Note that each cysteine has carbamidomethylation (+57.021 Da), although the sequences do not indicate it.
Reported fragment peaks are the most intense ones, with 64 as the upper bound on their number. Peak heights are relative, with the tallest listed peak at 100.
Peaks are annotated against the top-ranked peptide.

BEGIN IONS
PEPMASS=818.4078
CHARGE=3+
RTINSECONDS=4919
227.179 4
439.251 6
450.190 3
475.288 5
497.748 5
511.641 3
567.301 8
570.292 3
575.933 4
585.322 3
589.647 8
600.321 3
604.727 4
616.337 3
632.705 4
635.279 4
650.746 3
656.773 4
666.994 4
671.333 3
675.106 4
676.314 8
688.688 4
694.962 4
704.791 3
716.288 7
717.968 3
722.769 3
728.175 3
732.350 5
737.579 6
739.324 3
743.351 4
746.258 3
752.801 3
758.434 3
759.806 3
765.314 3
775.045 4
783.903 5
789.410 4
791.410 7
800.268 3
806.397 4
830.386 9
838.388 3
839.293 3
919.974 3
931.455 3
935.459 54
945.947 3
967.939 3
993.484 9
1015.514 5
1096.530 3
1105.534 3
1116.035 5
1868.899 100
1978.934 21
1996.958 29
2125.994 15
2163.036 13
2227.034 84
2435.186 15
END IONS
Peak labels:
| m/z | ion |
|---|---|
| 676.31 | y5 |
| 789.41 | y6 +L |
| 993.48 | y8 +GF |
| 635.28 | y10^2 +M[Oxidation]E |
| 1868.90 | y15 |
| 1996.96 | y16 +Q |
| 2125.99 | y17 +E |
| 2227.03 | y18 +T |
| 227.18 | b2 +LL |
| 585.32 | b5 +TEQ |
| 1105.53 | y9-NH3 |
| 1978.93 | y16-H2O |
| 2163.04 | y18-CH4SO |
| 439.25 | b4-H2O |
| 567.30 | b5-H2O |
First choice: LLTEQPLFIEM[Oxidation]EGFLEEDRK
Estimated confidence: probable
Modifications: oxidation on M11
Mass error: -7.3 ppm
Observed mass: 2452.202 Da
Residues the ladder does not order: P6-E10, M11-E12, G13-F14, E16-K20

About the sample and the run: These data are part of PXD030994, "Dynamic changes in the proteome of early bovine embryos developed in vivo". The analysed material came from Bos taurus. Embryo pools lysed, reduced, alkylated and Trypsin/LysC digested with PreOmics iST kit; one embryo-equivalent (~300 ng) on Aurora C18 nanoLC column, 120 min gradient, timsTOF Pro DDA-PASEF; spectral counting quantification. For digestion, trypsin was used. MS instrument: timsTOF Pro.